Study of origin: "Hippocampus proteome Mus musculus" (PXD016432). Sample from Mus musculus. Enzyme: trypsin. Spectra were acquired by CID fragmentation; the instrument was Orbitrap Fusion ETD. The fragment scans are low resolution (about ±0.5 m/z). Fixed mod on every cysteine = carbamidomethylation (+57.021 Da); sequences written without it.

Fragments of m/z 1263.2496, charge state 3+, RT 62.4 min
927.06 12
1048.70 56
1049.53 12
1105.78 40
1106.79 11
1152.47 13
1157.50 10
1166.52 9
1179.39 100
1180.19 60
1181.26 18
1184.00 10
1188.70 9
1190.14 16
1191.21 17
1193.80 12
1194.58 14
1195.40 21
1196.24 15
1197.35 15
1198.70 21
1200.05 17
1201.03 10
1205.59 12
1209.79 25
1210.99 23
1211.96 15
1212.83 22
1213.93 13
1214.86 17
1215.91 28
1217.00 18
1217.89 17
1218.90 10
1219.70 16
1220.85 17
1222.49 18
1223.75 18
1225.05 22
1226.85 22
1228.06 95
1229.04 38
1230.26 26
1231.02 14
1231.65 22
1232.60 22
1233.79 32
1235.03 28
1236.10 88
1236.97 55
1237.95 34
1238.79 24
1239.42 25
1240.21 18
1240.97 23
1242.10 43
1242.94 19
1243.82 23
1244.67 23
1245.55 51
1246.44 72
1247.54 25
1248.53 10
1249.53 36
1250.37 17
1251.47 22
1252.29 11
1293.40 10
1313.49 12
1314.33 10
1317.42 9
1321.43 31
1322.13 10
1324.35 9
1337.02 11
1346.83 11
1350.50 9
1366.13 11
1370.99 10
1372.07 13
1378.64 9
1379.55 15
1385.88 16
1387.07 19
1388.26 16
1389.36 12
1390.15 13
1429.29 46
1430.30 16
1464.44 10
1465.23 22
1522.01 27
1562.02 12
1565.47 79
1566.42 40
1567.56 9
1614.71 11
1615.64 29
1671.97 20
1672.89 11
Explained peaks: 1105.78 y19++; 1198.70 b22++; 1245.55 y11+; 1249.53 y21++; 1293.40 y22++; 1321.43 y23++; 1379.55 b25++; 1465.23 y26++; 1565.47 y28++
Likeliest peptide: TSQQNVSNASEGSTWNPFDDDN[Deamidated]FSKLTAEELLNK
Conf.: 25%
Other possibilities: TSQQNVSNASEGSTWN[Deamidated]PFDDDNFSKLTAEELLNK - 20%; TSQQNVSNASEGSTWNPFDDDNFSKLTAEELLN[Deamidated]K - 10%; TSQQNVSNASEGSTWNPFDDDNFSKLTAEELLNK via the M+1 peak - 5%
Neutral mass: 3786.727 Da